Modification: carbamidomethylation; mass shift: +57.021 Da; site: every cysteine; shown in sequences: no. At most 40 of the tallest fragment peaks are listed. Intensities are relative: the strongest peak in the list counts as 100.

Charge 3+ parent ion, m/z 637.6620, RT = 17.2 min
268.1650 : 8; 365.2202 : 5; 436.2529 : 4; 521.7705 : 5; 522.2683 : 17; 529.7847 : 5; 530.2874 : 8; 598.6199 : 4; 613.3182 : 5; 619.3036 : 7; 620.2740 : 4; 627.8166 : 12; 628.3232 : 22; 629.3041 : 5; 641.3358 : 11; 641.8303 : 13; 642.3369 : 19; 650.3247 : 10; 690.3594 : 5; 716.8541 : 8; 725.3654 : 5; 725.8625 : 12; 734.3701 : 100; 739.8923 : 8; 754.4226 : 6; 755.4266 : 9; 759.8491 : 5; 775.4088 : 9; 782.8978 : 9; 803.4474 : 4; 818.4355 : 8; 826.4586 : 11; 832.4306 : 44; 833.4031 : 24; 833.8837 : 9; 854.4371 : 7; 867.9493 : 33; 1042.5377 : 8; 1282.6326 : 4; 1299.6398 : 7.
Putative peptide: GQGPETTIVHHAAPAPVAAS 90%
Modifications: none; Calculated monoisotopic mass: 1909.9646 Da; Mass error: -0.2 ppm; Cleavages seen: 5 of 19; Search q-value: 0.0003
Fragment annotation:
int APV: 268.1650
int PAPV: 365.2202
int PAPVA: 436.2529
b13(2+): 650.3247
b15-H2O(2+): 725.3654
b15-NH3(2+): 725.8625
b15(2+): 734.3701
b16(2+): 782.8978
b17(2+): 832.4306
y18-H2O(2+): 854.4371
b18(2+): 867.9493
b13: 1299.6398

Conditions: Source organism: Myxococcus xanthus DK 1622. Sample details: strain: DK1622 background; material: cells. Peptides were produced with trypsin as the protease. How were the spectra acquired? On Orbitrap Exploris 480, using HCD.